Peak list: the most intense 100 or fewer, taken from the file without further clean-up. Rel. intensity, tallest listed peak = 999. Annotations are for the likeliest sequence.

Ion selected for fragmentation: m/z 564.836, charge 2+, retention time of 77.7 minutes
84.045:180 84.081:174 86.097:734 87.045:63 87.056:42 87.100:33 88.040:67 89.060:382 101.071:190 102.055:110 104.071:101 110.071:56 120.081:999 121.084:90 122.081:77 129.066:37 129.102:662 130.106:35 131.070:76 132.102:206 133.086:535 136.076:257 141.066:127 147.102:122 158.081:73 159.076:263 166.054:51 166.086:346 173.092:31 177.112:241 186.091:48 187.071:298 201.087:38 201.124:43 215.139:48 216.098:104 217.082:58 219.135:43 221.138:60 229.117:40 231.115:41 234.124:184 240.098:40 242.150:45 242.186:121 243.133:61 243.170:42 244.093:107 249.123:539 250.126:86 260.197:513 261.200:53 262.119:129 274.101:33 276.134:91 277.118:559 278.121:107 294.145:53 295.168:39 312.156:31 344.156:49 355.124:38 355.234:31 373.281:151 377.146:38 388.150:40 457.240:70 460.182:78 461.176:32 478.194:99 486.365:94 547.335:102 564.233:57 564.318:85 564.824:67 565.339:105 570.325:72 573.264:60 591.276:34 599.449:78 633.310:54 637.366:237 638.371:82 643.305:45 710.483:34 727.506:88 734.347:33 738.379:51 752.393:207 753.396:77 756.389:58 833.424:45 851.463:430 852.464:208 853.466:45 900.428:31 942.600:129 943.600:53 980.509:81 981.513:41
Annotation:
86.097 → imm. L/I
260.197 → y2+
851.463 → b8-H2O+
187.071 → b2+
159.076 → a2+
852.464 → b8-H2O+ 13C
132.102 → y1+
101.071 → imm. Q
84.045 → imm. E-H2O
84.081 → imm. K-NH3
373.281 → y3+
942.600 → y8+
242.186 → y2-H2O+
102.055 → imm. E
486.365 → y4+
727.506 → y6+
599.449 → y5+
457.240 → int SQQL
756.389 → b7+
943.600 → y8+ 13C
261.200 → y2+ 13C
738.379 → b7-H2O+
344.156 → int SQQ
853.466 → b8-H2O+ 13C2
643.305 → b6+
243.170 → y2-NH3+
710.483 → y6-NH3+
274.101 → b3+
87.100 → imm. L/I 13C
355.234 → int QLI
Candidate: GESQQLIIKL [0.99]
Calculated mass: 1127.6550 Da; Intensity explained: 34%; Bond coverage: 8 of 9; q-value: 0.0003; Source protein: Trafficking protein particle complex subunit 9 (TRAPPC9, Q96Q05); Location: 729-738; Residues whose order the peaks leave open: G1-E2

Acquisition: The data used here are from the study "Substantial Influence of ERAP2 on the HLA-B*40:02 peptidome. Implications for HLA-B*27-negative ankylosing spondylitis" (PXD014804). Species: Homo sapiens. Sample conditions: strain: HMy2.C1R transfected with HLA-B*40:02; material: B lymphoblastoid cells; extract: HLA class I-bound peptides (W6/32 immunoaffinity, acid elution). Enzyme: none (no digestion step). Which instrument and fragmentation? Q Exactive and HCD.